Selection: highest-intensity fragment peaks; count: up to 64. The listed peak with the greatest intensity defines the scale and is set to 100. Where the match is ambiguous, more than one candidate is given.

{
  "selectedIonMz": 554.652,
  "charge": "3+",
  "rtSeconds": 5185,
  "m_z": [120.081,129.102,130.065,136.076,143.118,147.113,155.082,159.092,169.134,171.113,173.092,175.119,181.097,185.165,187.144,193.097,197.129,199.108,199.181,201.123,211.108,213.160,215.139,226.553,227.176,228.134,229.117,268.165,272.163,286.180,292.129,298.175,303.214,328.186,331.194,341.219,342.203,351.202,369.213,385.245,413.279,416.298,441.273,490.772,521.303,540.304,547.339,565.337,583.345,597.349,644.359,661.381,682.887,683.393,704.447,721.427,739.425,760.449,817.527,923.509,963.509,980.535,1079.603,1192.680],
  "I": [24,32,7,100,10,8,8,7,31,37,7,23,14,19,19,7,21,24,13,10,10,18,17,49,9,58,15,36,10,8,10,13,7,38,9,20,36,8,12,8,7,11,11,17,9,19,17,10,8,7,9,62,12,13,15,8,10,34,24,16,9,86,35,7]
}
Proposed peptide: TPVATLVGYVNMLKR
Posterior probability: 0.99
Mods: none
Elemental formula: C75H128N20O20S
Calculated monoisotopic mass: 1660.9334 Da
Matched intensity: 65%
Backbone bonds with an ion: 13 of 14
Organism: Fervidobacterium pennivorans
Observed mass: 1660.934 Da
Order not shown by the fragments: T1-P2
Marked peaks: y1 (175.119); y2 (303.214); y3 (416.298); y4 (547.339); y5 (661.381); y5^2 (331.194); y6 (760.449); y7 (923.509); y8 (980.535); y8^2 (490.772); y9 (1079.603); y9^2 (540.304); y10 (1192.680); y12^2 (682.887); b2 (199.108); b3 (298.175); b4 (369.213); b6 (583.345); y5-NH3 (644.359); y8-NH3 (963.509); b2-H2O (181.097); b4-H2O (351.202); b6-H2O (565.337); b8-H2O (721.427); a2 (171.113); a4 (341.219); internal AT-H2O (155.082); internal PV-CO (169.134); internal AT (173.092); internal LV-CO (185.165); internal TL-CO (187.144); internal PV (197.129); internal LV (213.160); internal TL (215.139); internal PVA (268.165); internal VATL (385.245); immonium Y (136.076); y12^2 iso1 (683.393)

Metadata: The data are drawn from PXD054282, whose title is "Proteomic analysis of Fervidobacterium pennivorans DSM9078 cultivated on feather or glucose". This sample is of Fervidobacterium pennivorans DSM 9078 origin. Sample details: strain: DSM 9078; genome: CP003260. Digestion: trypsin. MS/MS acquired on Orbitrap Exploris 480.